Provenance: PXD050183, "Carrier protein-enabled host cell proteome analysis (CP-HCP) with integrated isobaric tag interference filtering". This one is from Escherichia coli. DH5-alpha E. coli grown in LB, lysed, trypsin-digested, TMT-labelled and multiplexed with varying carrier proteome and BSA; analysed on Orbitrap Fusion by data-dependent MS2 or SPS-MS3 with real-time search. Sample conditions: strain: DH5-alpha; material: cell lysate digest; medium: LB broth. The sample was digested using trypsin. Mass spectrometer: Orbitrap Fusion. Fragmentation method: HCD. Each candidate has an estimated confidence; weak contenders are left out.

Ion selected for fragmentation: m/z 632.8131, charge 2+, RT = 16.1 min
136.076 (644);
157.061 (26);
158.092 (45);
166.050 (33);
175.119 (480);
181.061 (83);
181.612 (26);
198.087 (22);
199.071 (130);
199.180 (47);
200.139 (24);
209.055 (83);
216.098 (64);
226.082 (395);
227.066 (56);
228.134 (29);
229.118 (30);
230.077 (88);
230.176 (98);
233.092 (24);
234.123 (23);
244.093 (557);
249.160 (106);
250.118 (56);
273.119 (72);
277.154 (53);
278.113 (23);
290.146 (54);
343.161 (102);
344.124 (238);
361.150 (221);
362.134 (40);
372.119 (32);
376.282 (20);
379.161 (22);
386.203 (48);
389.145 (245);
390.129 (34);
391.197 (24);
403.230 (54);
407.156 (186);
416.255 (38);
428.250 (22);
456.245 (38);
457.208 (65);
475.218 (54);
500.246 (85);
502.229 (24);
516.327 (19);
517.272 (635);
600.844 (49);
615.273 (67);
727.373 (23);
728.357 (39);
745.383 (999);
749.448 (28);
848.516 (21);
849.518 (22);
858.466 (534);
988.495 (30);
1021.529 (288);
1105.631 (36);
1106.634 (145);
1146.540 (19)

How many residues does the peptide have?
A total of 10 residues.

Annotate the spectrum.
  175.12 y1 +R
  290.15 y2 +D
  403.23 y3 +L
  517.27 y4 +N
  745.38 y6 +ID
  858.47 y7 +L
  1021.53 y8 +Y
  244.09 b2 +EN
  407.16 b3 +Y
  158.09 y1-NH3
  273.12 y2-NH3
  386.20 y3-NH3
  500.25 y4-NH3
  615.27 y5-NH3
  727.37 y6-H2O
  728.36 y6-NH3
  226.08 b2-H2O
  227.07 b2-NH3
  389.15 b3-H2O
  390.13 b3-NH3
  502.23 b4-H2O
  216.10 a2
  379.16 a3
  200.14 int. NL-CO
  228.13 int. NL
  229.12 int. ID
  230.08 int. DN
  249.16 int. YL-CO
  250.12 int. NY-CO
  277.15 int. YL
  278.11 int. NY
  343.16 int. IDN
  391.20 int. NYL
  456.25 int. LIDN
  136.08 imm. Y

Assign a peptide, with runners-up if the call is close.
ENYLIDNLDR, near certain, 99%

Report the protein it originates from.
Regulatory protein AsnC (asnC, P0ACI8), residues 2 to 11.

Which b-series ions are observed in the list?
b2 and b3.